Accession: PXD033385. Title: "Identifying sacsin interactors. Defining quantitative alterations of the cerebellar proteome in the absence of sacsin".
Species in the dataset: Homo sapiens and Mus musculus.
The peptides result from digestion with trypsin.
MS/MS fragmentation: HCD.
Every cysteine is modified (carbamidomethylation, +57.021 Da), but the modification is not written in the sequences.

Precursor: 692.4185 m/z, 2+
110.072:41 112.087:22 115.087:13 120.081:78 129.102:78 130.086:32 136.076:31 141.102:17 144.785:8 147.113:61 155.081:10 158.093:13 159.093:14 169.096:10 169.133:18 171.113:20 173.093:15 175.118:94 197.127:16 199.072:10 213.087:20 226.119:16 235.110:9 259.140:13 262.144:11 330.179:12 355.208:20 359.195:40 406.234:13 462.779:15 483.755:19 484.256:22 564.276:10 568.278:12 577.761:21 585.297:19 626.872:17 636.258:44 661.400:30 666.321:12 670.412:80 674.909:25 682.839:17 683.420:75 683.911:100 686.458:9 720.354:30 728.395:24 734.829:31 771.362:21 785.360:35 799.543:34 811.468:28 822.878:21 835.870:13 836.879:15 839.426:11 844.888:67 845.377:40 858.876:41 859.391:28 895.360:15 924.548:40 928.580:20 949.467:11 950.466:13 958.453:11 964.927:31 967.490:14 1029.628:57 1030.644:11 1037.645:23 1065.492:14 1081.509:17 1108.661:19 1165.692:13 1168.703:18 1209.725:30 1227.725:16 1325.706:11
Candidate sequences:
1. PTRTEIIILATR, 99%
Modifications: none
Elemental formula: C61H110N18O18
Calculated monoisotopic mass: 1382.8245 Da
Error: -1.5 ppm
Matched intensity: 34%
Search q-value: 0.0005
Measured neutral mass: 1382.822 Da
Termini: one end was not made by the enzyme
Ion assignments: {"112.087": "imm. R-NH3", "158.093": "y1-NH3", "171.113": "a2", "175.118": "y1", "259.140": "y2-NH3", "330.179": "y3-NH3", "355.208": "b3", "406.234": "b7++", "462.779": "b8++", "568.278": "b5-NH3", "585.297": "b5", "683.420": "precursor-H2O++", "683.911": "precursor-NH3++", "686.458": "y6", "799.543": "y7", "811.468": "b7", "924.548": "b8", "928.580": "y8", "1029.628": "y9", "1037.645": "b9", "1108.661": "b10", "1168.703": "y10-NH3", "1209.725": "b11"}